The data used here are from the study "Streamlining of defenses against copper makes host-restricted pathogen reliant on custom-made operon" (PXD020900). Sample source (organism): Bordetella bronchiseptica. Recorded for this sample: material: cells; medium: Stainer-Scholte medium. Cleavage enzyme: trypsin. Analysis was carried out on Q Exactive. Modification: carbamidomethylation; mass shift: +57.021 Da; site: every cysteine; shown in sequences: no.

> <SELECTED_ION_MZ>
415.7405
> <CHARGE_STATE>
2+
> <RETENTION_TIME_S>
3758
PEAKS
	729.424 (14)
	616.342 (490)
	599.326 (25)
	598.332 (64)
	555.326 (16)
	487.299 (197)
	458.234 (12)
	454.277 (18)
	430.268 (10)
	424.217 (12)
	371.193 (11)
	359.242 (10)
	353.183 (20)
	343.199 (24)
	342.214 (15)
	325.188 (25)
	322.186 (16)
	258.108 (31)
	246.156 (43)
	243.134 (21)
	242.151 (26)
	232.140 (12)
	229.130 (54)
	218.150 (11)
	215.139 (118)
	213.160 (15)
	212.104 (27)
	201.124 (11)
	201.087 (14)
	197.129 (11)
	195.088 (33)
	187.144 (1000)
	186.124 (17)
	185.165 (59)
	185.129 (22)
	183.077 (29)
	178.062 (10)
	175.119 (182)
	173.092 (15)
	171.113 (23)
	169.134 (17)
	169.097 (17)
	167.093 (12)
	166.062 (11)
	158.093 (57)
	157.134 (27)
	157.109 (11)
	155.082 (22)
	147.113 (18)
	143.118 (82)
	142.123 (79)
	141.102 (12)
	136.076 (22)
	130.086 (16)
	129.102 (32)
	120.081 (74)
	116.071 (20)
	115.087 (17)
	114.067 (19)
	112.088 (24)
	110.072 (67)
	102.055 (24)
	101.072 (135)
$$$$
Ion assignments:
175.119  y(1) +R
246.156  y(2) +A
359.242  y(3) +L
487.299  y(5) +AG
616.342  y(6) +E
729.424  y(7) +I
215.139  b(2) +TI
157.109  y(1)-H2O
158.093  y(1)-NH3
229.130  y(2)-NH3
342.214  y(3)-NH3
598.332  y(6)-H2O
197.129  b(2)-H2O
187.144  a(2)
143.118  internal GL-CO
157.134  internal LA-CO
171.113  internal GL
173.092  internal EA-CO
183.077  internal EA-H2O
185.129  internal LA
201.087  internal EA
242.151  internal AGL
243.134  internal IE
258.108  internal EAG
371.193  internal IEAG
102.055  immonium E
112.088  immonium R-NH3
Putative peptide: TIEAGLAR (confidence 99%)
Mods: none | Chemical formula: C35H63N11O12 | Error: +0.8 ppm | Explained intensity: 73% | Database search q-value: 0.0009 | Protein: Response regulator receiver domain protein (L490_5118, A0ABR4RGH0) | Residues: 113-120 | Organism: Bordetella bronchiseptica